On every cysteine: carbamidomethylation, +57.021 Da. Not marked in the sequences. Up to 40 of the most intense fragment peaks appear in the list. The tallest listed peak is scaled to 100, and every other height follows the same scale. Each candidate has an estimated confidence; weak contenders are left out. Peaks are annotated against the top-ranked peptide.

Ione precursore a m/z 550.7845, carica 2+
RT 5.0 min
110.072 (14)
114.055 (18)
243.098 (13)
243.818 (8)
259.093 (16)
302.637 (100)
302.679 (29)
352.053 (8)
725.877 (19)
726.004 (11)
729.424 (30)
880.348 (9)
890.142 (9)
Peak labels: y7 (729.424), b1 (114.055), b2 (243.098)
Best hit: (ac)-AEEPATQGKK
Chance of being right: 65%
Next best: something else [35%]

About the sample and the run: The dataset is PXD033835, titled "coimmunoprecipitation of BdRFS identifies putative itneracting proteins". This sample is of Brachypodium distachyon origin. Conditions of this sample: material: leaf; health: healthy; extract: co-immunoprecipitation eluate, in-gel trypsin digest. Digestion protease: trypsin. Instrument: Q Exactive HF; fragmentation: HCD.